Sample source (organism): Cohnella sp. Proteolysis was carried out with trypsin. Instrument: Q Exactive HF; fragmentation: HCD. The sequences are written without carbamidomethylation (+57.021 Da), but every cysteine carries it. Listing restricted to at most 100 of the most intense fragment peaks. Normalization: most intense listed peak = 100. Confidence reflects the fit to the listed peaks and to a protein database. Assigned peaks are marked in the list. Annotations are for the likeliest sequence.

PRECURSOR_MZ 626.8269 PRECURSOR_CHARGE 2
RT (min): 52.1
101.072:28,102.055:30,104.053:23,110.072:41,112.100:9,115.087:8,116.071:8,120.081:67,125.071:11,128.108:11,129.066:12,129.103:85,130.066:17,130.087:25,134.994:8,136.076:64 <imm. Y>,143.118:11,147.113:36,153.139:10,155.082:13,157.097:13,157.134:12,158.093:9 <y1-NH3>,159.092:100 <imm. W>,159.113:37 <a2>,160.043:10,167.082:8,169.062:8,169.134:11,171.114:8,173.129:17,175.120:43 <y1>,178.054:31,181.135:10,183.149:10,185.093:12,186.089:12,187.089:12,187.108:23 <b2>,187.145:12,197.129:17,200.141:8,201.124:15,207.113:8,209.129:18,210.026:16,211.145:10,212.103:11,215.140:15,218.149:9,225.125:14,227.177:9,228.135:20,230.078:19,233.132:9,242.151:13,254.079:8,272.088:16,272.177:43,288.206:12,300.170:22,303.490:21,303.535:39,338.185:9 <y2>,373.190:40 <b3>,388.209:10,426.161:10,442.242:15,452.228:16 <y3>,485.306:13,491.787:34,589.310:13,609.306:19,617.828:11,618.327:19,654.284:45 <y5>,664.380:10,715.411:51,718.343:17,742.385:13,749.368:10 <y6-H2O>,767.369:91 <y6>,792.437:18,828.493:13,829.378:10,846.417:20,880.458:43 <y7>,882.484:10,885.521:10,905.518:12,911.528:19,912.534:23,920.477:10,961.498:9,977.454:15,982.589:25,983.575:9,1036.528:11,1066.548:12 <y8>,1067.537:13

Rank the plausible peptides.
SVWIISDNYR
ID confidence: 0.90

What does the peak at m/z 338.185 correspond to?
m/z 338.185 = y2; the last 2 residues (YR), charge 1+.

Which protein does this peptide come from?
YitT family protein (KB449_30620, A0ABT6TTT0, Cohnella hashimotonis), residues 228 to 237.

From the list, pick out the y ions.
y1, y2, y3, y5, y6, y7 and y8.